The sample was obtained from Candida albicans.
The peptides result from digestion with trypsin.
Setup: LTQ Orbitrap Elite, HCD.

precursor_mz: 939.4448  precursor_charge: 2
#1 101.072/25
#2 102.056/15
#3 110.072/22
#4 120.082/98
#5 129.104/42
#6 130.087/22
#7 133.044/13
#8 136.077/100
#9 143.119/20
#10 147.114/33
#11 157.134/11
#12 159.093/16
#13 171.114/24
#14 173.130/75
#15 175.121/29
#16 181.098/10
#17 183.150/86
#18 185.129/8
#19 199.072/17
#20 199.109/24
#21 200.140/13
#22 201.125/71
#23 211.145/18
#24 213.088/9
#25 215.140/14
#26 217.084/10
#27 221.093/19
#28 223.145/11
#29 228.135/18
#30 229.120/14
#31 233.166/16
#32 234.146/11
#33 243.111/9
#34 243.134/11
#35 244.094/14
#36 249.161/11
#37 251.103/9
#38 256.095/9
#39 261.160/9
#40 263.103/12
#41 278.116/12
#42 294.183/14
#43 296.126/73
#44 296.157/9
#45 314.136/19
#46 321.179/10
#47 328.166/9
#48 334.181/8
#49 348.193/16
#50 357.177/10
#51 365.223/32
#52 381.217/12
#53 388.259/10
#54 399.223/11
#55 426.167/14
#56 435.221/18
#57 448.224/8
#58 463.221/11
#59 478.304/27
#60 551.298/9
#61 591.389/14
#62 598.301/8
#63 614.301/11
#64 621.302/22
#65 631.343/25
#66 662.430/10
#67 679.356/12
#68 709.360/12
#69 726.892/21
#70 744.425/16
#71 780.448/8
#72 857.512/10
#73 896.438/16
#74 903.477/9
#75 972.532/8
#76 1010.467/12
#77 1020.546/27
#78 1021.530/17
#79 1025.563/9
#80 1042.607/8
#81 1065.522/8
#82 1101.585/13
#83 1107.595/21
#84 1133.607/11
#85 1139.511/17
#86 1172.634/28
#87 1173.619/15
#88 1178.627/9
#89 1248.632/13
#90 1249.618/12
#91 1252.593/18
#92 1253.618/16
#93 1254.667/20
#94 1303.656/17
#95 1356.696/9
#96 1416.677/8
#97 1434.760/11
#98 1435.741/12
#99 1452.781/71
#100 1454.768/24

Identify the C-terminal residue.
Lysine, K.

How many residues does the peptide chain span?
The peptide has 15 residues.

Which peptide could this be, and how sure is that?
SIFDYIENFQWNSSK
Confidence: firm, 99%

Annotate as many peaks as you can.
| m/z | ion |
|---|---|
| 136.077 | Y immonium |
| 120.082 | F immonium |
| 173.130 | a2 |
| 201.125 | b2 |
| 129.104 | y1-H2O |
| 147.114 | y1 |
| 101.072 | Q immonium |
| 621.302 | y5 |
| 130.087 | y1-NH3 |
| 435.221 | y4 |
| 1252.593 | y10 |
| 1139.511 | y9 |
| 348.193 | b3 |
| 896.438 | y7 |
| 159.093 | W immonium |
| 102.056 | E immonium |
| 426.167 | int(FDY) |
| 1010.467 | y8 |
| 234.146 | y2 |
| 463.221 | b4 |
| 357.177 | int(IEN) |
| 321.179 | y3 |

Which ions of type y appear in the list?
y1, y2, y3, y4, y5, y7, y8, y9 and y10.

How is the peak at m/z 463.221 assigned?
m/z 463.221: b4, the first 4 residues (SIFD), charge 1+.